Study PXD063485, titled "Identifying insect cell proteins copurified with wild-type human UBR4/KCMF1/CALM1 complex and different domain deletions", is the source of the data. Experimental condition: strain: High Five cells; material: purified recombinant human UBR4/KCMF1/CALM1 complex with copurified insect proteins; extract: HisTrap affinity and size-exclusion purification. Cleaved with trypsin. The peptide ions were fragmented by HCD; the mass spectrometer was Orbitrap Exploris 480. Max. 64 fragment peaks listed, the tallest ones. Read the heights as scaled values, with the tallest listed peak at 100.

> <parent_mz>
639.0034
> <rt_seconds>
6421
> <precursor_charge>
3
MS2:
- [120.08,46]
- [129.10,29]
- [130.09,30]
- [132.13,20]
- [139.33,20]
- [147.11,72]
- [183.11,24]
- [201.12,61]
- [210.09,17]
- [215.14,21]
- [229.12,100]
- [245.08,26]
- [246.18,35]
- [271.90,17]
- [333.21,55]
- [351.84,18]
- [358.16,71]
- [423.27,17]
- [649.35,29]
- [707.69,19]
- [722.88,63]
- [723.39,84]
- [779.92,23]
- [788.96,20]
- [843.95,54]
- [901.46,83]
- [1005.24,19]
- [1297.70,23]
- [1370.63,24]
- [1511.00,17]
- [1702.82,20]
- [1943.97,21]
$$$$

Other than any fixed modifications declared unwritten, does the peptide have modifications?
No modifications to list.

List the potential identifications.
IDEIFGNLRDYFVSVK - 99%

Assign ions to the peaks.
imm(F) (120.08); y(1)-H2O (129.10); y(1)-NH3 (130.09); y(1) (147.11); a(2) (201.12); b(2) (229.12); internal-DE (245.08); y(2) (246.18); y(3) (333.21); b(3) (358.16); y(11)^2 (649.35); y(12)^2 (722.88); y(12)^2 iso1 (723.39); y(14)^2 (843.95); y(15)^2 (901.46); y(11) (1297.70)

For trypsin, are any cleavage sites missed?
Number missed: 1, directly after R9.